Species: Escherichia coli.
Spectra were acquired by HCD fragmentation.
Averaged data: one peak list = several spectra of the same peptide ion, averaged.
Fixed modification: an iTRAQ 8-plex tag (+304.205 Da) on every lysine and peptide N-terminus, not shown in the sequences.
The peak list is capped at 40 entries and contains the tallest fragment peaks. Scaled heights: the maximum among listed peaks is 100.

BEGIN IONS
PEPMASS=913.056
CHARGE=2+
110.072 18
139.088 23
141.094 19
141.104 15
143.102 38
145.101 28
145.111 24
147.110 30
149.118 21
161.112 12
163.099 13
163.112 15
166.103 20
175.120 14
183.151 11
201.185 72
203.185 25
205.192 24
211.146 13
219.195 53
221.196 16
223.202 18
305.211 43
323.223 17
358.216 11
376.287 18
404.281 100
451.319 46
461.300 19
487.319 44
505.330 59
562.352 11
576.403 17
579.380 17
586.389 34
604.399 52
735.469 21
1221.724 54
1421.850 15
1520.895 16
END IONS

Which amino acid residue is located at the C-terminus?
K, that is, lysine.

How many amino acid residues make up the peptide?
It contains 11 residues.

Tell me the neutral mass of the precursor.
Computed: 1824.097 Da. Method: (m/z − 1.00728) × 2.

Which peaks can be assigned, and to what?
183.151: PL-CO internal
211.146: PL internal
305.211: intact tag
358.216: PLF internal
376.287: a1
404.281: b1
451.319: y1
487.319: b2-H2O
505.330: b2
562.352: y2-NH3
576.403: a3
579.380: y2
586.389: b3-H2O
604.399: b3
735.469: y4
1221.724: y8
1421.850: y10

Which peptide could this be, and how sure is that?
VTVPLFEGVQK, high, 99%